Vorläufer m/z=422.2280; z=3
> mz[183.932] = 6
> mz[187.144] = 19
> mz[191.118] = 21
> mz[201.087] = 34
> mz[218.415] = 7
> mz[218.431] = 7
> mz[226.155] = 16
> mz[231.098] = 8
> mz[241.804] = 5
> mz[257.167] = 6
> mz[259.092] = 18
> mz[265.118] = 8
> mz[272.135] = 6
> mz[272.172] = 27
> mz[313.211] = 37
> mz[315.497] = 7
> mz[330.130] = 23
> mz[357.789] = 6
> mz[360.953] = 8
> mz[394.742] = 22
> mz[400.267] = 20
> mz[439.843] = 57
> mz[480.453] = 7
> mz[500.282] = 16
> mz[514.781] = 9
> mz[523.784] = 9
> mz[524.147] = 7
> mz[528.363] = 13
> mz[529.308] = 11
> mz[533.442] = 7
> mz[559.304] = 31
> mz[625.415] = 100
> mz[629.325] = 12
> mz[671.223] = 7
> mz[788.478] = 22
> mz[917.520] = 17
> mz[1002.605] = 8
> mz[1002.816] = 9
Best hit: FAEEYPKKPR
Assignment confidence: 0.99
Molecular formula: C59H89N15O16 | Precursor error: +0.8 ppm | Source protein: Lipoprotein, putative (CT1294, Q8KCW3) | Position in protein: 181-190 | Species: Chlorobaculum tepidum | Observed mass: 1263.662 Da | Order taken from the database: P9-R10
Interpreted peaks: y5 = 625.42, y5++ = 313.21, internal AE = 201.09, y9++ = 559.30, y2 = 272.17, internal AEE = 330.13, y6 = 788.48, y6++ = 394.74, a2 = 191.12, y3 = 400.27, internal EE = 259.09, y7 = 917.52, internal PK = 226.16, y4 = 528.36, y8-H2O++ = 514.78, y8++ = 523.78, internal EE-CO = 231.10

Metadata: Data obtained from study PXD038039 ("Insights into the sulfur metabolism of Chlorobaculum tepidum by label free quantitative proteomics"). Taxon: Chlorobaculum tepidum TLS. Experimental condition: material: whole cell lysate; time: 40 hours post incubation. The proteins had been digested by trypsin. The data were collected using HCD fragmentation.